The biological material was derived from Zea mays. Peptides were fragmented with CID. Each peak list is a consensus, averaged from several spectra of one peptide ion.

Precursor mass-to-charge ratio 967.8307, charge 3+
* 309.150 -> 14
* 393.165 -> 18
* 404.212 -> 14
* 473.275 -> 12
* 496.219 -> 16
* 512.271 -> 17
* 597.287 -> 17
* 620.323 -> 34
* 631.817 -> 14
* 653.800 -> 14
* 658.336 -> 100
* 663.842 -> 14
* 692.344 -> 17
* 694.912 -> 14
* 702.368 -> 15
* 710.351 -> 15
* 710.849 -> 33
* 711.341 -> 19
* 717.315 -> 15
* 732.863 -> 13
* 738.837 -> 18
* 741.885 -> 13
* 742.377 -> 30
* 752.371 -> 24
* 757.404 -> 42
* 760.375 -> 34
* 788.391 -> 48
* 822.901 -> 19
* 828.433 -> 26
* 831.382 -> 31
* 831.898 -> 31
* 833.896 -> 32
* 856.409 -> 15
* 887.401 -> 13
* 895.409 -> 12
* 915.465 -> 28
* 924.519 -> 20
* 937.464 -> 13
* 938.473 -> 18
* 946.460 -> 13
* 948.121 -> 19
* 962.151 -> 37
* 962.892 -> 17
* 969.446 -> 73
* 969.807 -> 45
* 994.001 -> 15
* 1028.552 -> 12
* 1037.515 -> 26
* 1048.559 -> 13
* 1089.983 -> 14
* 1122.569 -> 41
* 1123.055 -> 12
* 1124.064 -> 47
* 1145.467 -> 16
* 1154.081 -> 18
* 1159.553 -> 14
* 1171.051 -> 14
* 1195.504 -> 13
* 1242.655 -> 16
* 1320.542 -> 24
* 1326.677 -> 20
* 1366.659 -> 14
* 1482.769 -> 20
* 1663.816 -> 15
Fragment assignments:
658.336	y6
757.404	y7
828.433	y8
915.465	y9
1028.552	y10
620.323	y12 2+
1326.677	y13
663.842	y13 2+
692.344	y14 2+
1482.769	y15
741.885	y15 2+
597.287	b6
653.800	b12 2+
710.351	b13 2+
788.391	b15 2+
831.898	b16 2+
937.464	b18 2+
994.001	b19 2+
1037.515	b20 2+
1122.569	b22 2+
1366.659	y14-NH3
1159.553	b11-H2O
822.901	b16-H2O 2+
962.151	p-NH3 3+
1123.055	b22 2+ isotope
Candidate: GLSNPQC(cam)LHGIEIVGSPNLSAVPDADLK
Confidence: strong
Could also be: -
Modified residues: carbamidomethylation on C7 | Theoretical neutral mass: 2900.4702 Da | Intensity explained: 44% | Bond coverage: 11 of 27 | Residues whose order the peaks leave open: G1-Q6, C7-E12, P17-N18, P23-K28